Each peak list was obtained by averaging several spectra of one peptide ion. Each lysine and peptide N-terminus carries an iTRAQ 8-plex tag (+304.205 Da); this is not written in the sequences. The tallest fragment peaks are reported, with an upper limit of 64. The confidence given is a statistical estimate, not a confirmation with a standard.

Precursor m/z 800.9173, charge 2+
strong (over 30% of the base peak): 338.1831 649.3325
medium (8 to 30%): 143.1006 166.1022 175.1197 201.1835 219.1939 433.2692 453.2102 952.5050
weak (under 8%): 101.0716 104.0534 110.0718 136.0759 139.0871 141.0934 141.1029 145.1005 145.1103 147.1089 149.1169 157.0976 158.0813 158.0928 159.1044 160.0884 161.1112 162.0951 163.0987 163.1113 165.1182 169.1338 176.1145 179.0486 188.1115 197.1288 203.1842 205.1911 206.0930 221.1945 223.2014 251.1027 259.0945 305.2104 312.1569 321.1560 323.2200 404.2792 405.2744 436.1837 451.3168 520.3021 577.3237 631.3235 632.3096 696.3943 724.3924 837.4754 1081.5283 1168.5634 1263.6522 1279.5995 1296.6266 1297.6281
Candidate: QSGFLDPVN(deam)YR
Estimated confidence: 99%
Next best: nothing close
PTMs: deamidation on N9
Elemental formula: C65[13C]7H109N18[15N]O22
Monoisotopic mass: 1599.8200 Da
Backbone bonds with an ion: 9 of 10
Protein match: Outer membrane protein Slp (slp, P37194)
Position in protein: 98-108
Protein's organism: Escherichia coli
Order not shown by the fragments: P7-V8
Explained peaks: 338.1831: y2+; 649.3325: y5+; 175.1197: y1+; 952.5050: b6+; 433.2692: b1+; 453.2102: y3+; 305.2104: intact tag; 136.0759: immonium Y; 724.3924: b4+; 321.1560: y2-NH3+; 1168.5634: y10+; 158.0928: y1-NH3+; 312.1569: int DPV; 1263.6522: b9+; 837.4754: b5+; 520.3021: b2+; 405.2744: a1+; 169.1338: int PV-CO; 101.0716: immonium Q; 696.3943: a4+; 632.3096: y5-NH3+; 577.3237: b3+; 436.1837: y3-NH3+; 197.1288: int PV; 1081.5283: y9+

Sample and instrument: Source species: Escherichia coli. Fragmentation was carried out by HCD.